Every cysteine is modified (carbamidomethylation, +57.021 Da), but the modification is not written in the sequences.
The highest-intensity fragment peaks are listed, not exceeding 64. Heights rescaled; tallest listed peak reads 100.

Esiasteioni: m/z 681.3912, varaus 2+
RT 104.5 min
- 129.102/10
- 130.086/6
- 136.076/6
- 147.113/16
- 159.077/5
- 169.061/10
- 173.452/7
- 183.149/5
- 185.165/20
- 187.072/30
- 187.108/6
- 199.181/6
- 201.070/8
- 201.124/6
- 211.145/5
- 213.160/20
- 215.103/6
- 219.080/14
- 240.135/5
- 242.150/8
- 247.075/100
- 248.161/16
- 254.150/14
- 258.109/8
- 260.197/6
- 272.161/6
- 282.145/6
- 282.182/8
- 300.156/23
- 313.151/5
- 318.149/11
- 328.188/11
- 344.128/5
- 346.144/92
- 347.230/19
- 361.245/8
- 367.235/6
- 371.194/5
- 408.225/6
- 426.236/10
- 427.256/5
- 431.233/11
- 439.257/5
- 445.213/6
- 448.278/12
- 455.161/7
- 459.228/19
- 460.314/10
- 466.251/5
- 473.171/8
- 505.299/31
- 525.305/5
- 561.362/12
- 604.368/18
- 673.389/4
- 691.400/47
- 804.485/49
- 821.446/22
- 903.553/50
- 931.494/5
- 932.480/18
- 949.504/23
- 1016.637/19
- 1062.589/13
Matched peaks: 247.075 = b2, 346.144 = b3, 903.553 = y9, 804.485 = y8, 691.400 = y7, 505.299 = y5, 213.160 = int(VI), 185.165 = int(VI-CO), 459.228 = b4, 1016.637 = y10, 604.368 = y6, 248.161 = y2, 147.113 = y1, 219.080 = a2, 448.278 = y4, 318.149 = a3, 328.188 = int(DVI), 431.233 = a4, 129.102 = y1-H2O, 361.245 = y3, 130.086 = y1-NH3, 187.108 = int(SV), 201.124 = int(IS), 215.103 = int(DV), 427.256 = int(DVIV), 673.389 = y7-H2O
Call: MDVIVISVGSLTK (99%)
PTMs: none; Elemental formula: C60H108N14O19S; Mass error: +3.1 ppm; Explained intensity: 63%; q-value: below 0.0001; Source protein: L-lactate dehydrogenase (ldh, Q8RED8); Protein's organism: Fusobacterium nucleatum; Measured neutral mass: 1360.768 Da
Probably co-isolated: EGIIQEMTLSIK, charge 2, m/z 681.37; its peaks: 187.072 = b2, 260.197 = y2, 300.156 = b3, 347.230 = y3, 460.314 = y4, 561.362 = y5, 821.446 = y7, 949.504 = y8, 1062.589 = y9

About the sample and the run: Sample origin: Fusobacterium nucleatum subsp. nucleatum ATCC 23726. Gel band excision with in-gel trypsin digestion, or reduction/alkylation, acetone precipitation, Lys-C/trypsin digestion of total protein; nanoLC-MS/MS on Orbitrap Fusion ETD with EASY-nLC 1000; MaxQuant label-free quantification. The sample: strain: ATCC 23726; material: cells; genome: NZ_CP028109.1. The peptides come from proteins digested with trypsin. MS2 spectra: HCD, acquired on Orbitrap Fusion.